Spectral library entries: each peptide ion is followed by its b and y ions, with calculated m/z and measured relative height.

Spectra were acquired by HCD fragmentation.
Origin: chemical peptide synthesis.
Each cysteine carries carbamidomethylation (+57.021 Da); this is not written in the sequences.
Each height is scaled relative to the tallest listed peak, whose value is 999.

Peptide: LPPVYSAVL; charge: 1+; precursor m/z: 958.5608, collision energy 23
BEGIN PEAKS
[211.1441,40] b2+
[308.1969,20] b3+
[407.2653,100] b4+
[552.3028,30] y5+
[570.3286,190] b5+
[657.3607,100] b6+
[728.3978,370] b7+
[748.4240,90] y7+
[827.4662,999] b8+
[845.4767,180] y8+
END PEAKS

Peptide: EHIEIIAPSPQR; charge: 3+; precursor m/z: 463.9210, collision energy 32
BEGIN PEAKS
[175.1190,90] y1+
[200.6188,50] y3++
[244.1348,20] y4++
[267.1088,170] b2+
[292.6612,290] y5++
[303.1775,20] y2+
[328.1797,20] y6++
[380.1928,190] b3+
[400.2303,440] y3+
[487.2623,290] y4+
[509.2354,420] b4+
[584.3151,999] y5+
[622.3195,579] b5+
[655.3522,190] y6+
[735.4036,140] b6+
[806.4407,30] b7+
END PEAKS

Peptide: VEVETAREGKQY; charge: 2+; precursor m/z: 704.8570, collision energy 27
BEGIN PEAKS
[182.0812,20] y1+
[229.1183,969] b2+
[310.1397,240] y2+
[328.1867,200] b3+
[438.2347,40] y3+
[457.2293,90] b4+
[476.7460,40] y8++
[495.2562,70] y4+
[541.2673,120] y9++
[550.2908,80] b10++
[558.2770,20] b5+
[590.8015,879] y10++
[614.3200,999] b11++
[624.2988,40] y5+
[629.3141,10] b6+
[655.3228,370] y11++
[780.3999,140] y6+
[785.4152,100] b7+
[851.4370,210] y7+
[914.4578,120] b8+
[952.4847,460] y8+
[971.4792,90] b9+
[1081.5272,549] y9+
[1099.5742,829] b10+
[1180.5957,539] y10+
[1309.6383,60] y11+
END PEAKS

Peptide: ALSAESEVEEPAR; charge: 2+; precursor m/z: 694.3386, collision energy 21
BEGIN PEAKS
[175.1190,60] y1+
[185.1284,380] b2+
[246.1561,20] y2+
[272.1605,210] b3+
[343.2088,709] y3+
[472.2514,759] y4+
[558.7620,60] y10++
[559.2722,130] b6+
[601.2940,669] y5+
[602.2780,649] y11++
[658.8201,60] y12++
[688.3148,200] b7+
[700.3624,559] y6+
[787.3832,220] b8+
[829.4050,290] y7+
[916.4371,999] y8+
[1045.4684,599] b10+
[1116.5167,200] y10+
[1203.5488,450] y11+
[1213.5583,20] b12+
END PEAKS

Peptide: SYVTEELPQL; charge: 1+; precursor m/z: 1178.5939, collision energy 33
BEGIN PEAKS
[251.1026,290] b2+
[260.1605,130] y2+
[350.1711,170] b3+
[357.2133,999] y3+
[451.2187,100] b4+
[470.2973,130] y4+
[580.2613,80] b5+
[709.3039,130] b6+
[822.3880,50] b7+
END PEAKS